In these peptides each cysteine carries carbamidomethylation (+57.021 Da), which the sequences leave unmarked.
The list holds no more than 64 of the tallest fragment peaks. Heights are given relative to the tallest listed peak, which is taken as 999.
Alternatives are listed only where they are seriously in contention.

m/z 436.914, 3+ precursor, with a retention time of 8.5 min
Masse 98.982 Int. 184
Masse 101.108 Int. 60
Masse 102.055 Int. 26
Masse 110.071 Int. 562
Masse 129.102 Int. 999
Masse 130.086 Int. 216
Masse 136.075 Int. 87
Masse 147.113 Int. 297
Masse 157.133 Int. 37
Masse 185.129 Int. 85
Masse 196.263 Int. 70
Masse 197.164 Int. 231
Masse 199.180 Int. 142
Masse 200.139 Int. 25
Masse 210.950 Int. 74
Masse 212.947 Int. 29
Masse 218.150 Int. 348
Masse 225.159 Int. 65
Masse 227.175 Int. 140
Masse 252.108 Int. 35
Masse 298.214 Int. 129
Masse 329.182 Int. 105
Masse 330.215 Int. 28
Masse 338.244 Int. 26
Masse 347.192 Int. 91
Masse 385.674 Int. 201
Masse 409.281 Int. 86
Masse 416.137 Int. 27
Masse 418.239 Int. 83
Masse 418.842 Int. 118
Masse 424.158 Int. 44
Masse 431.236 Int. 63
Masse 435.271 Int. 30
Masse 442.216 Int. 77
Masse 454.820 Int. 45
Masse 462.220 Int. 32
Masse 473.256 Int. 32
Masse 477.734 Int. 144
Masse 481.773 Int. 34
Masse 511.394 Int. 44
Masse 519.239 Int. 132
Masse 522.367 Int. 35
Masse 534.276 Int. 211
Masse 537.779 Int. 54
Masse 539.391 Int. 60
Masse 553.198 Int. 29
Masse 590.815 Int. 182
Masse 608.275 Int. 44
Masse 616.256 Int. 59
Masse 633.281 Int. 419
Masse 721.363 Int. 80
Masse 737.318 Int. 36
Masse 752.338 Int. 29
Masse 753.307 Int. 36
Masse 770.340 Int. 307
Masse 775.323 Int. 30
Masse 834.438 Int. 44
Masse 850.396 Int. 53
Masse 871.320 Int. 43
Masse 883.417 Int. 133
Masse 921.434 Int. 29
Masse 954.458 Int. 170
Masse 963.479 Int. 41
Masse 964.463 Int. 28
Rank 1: KLLALHNGDEAK
Est. probability: 0.99
PTMs: none | Elemental formula: C57H97N17O18 | Monoisotopic mass: 1307.7197 Da | Share of listed intensity explained: 81% | Cleavages seen: 11 of 11 | From protein: Uncharacterized protein (SMACR_03214, A0A8S8ZYW8) | Location: 400-411 | Protein's organism: Sordaria macrospora | Measured neutral mass: 1307.720 Da | Order not fixed by the main ion series: none
Assigned peaks: y1 at 147.113; y2 at 218.150; y3 at 347.192; y4 at 462.220; y5 at 519.239; y6 at 633.281; y7 at 770.340; y7++ at 385.674; y8 at 883.417; y8++ at 442.216; y9 at 954.458; y9++ at 477.734; y10++ at 534.276; y11++ at 590.815; b5 at 539.391; b9++ at 481.773; y1-H2O at 129.102; y1-NH3 at 130.086; y2-H2O at 200.139; y3-H2O at 329.182; y6-NH3 at 616.256; y7-NH3 at 753.307; b2-NH3 at 225.159; b3-NH3 at 338.244; b4-NH3 at 409.281; b5-NH3 at 522.367; b6-NH3++ at 330.215; b9-NH3++ at 473.256; b10-NH3++ at 537.779; a1 at 101.108; a5 at 511.394; p-NH3+++ at 431.236; internal LA-CO at 157.133; internal LA at 185.129; internal LL-CO at 199.180; internal LL at 227.175; internal HN at 252.108; internal LLA at 298.214; internal NGDE at 416.137; internal HNGD at 424.158; internal LALH at 435.271; immonium E at 102.055; immonium H at 110.071

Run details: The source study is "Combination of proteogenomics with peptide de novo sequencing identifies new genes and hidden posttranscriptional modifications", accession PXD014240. Organism of origin: Sordaria macrospora. Protein cleavage by trypsin.